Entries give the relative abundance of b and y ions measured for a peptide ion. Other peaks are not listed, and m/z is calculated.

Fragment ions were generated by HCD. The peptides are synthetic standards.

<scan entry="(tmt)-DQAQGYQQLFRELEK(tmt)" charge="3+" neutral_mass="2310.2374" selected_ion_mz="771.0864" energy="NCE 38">
<masses>345.197 376.276 473.256 505.318 525.811 544.293 582.353 618.402 672.351 710.411 729.373 747.445 782.907 820.454 847.428 884.483 892.436 903.970 920.002 968.492 984.031 1020.495 1050.615 1148.553 1261.637 1639.901</masses>
<heights>1.000 0.607 0.500 0.322 0.071 0.428 0.036 0.286 0.536 0.036 0.643 0.393 0.036 0.179 0.143 0.179 0.393 0.036 0.214 0.143 0.357 0.286 0.071 0.143 0.071 0.036</heights>
<label>"b1" "y1" "b2" "y2" "y6++" "b3" "y7++" "y3" "b4" "y9++" "b5" "y4" "b11++" "y11++" "b12++" "y12++" "b6" "b13++" "y13++" "b14++" "y14++" "b7" "y6" "b8" "b9" "y11"</label>
</scan>

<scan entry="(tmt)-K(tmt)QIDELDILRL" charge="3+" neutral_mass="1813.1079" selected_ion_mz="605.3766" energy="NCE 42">
<masses>132.102 288.203 294.218 358.247 401.287 414.789 472.302 514.371 536.824 587.428 593.366 629.398 650.879 707.421 715.487 742.482 763.963 871.525 943.598 986.552 1099.636 1227.694 1300.751</masses>
<heights>0.010 0.060 0.090 0.170 0.290 0.070 0.380 0.300 0.220 0.030 0.080 0.070 1.000 0.090 0.010 0.050 0.040 0.090 0.010 0.070 0.020 0.030 0.020</heights>
<label>"y1" "y2" "b1++" "b2++" "y3" "b3++" "b4++" "y4" "b5++" "b1" "b6++" "y5" "b7++" "b8++" "b2" "y6" "b9++" "y7" "b4" "y8" "y9" "y10" "b7"</label>
</scan>

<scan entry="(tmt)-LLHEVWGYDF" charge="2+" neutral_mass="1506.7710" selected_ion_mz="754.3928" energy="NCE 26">
<masses>281.113 343.254 411.258 444.177 456.338 501.198 504.297 532.808 593.397 614.340 671.853 687.277 722.440 821.508 1007.588 1064.609</masses>
<heights>0.140 0.070 0.400 0.060 0.070 0.050 0.240 1.000 0.100 0.270 0.780 0.160 0.240 0.650 0.140 0.060</heights>
<label>"y2" "b1" "b5++" "y3" "b2" "y4" "b6++" "b7++" "b3" "b8++" "b9++" "y5" "b4" "b5" "b6" "b7"</label>
</scan>

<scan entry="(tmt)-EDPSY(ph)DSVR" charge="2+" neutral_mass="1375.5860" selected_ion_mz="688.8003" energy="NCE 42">
<masses>175.119 274.187 359.213 361.219 474.240 476.246 571.292 658.325 719.276 901.354 903.361 1016.381 1018.388 1103.413</masses>
<heights>0.690 0.120 0.240 0.520 1.000 0.030 0.030 0.110 0.020 0.020 0.620 0.120 0.030 0.030</heights>
<label>"y1" "y2" "b1" "y3" "b2" "y4" "b3" "b4" "y5" "b5" "y7" "b6" "y8" "b7"</label>
</scan>

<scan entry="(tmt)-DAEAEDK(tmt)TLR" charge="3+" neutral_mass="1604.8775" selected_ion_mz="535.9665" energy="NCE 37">
<masses>175.119 288.203 345.197 373.758 389.251 416.234 431.271 531.311 545.277 595.833 609.324 616.314 631.351 659.848 716.390 745.357 860.383</masses>
<heights>0.870 0.070 0.210 1.000 0.070 0.150 0.320 0.330 0.420 0.090 0.370 0.270 0.530 0.360 0.380 0.160 0.540</heights>
<label>"y1" "y2" "b1" "y4++" "y3" "b2" "y5++" "y7++" "b3" "y8++" "b7++" "b4" "y9++" "b8++" "b9++" "b5" "b6"</label>
</scan>

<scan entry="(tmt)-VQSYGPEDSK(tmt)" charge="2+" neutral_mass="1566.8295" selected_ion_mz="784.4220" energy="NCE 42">
<masses>329.239 376.276 402.719 457.297 463.308 544.329 578.335 707.393 764.414 804.430 861.452 990.509 1024.515 1105.536 1111.547 1192.568 1239.605</masses>
<heights>0.840 0.340 0.010 0.670 1.000 0.430 0.190 0.180 0.160 0.180 0.260 0.030 0.060 0.090 0.070 0.010 0.030</heights>
<label>"b1" "y1" "y5++" "b2" "y2" "b3" "y3" "b4" "b5" "y5" "y6" "b7" "y7" "b8" "y8" "b9" "y9"</label>
</scan>

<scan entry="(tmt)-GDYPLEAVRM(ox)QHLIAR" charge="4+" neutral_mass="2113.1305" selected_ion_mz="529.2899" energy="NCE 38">
<masses>175.119 246.156 287.192 305.195 359.240 402.219 404.233 472.324 517.293 520.793 548.279 565.282 570.327 605.846 609.383 615.838 662.335 670.367 726.909 737.442 753.385 775.419 821.914 904.461</masses>
<heights>0.120 0.050 0.010 0.020 0.150 0.540 0.020 0.130 0.020 0.010 0.010 1.000 0.030 0.080 0.030 0.020 0.030 0.140 0.060 0.020 0.020 0.070 0.010 0.010</heights>
<label>"y1" "y2" "b1" "y5++" "y3" "b2" "y10+++" "y4" "y13+++" "y8++" "b12+++" "b3" "y9++" "y10++" "y5" "b9++" "b4" "y11++" "y12++" "y6" "b11++" "b5" "b12++" "b6"</label>
</scan>

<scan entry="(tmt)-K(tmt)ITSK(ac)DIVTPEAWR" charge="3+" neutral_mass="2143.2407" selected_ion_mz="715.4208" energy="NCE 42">
<masses>175.119 294.218 329.669 350.760 361.198 401.284 432.235 444.800 529.852 561.278 587.366 643.908 658.331 693.442 700.512 759.378 801.560 858.447 888.592 971.531 1086.558 1173.724 1256.663 1286.808 1343.695</masses>
<heights>0.400 0.160 0.030 0.080 0.050 0.120 0.270 0.070 0.080 0.050 1.000 0.110 0.210 0.040 0.030 0.120 0.020 0.090 0.020 0.100 0.030 0.060 0.010 0.010 0.020</heights>
<label>"y1" "b1++" "y5++" "b2++" "y2" "b3++" "y3" "b4++" "b5++" "y4" "b6++" "b7++" "y5" "b8++" "b2" "y6" "b3" "y7" "b4" "y8" "y9" "b6" "y10" "b7" "y11"</label>
</scan>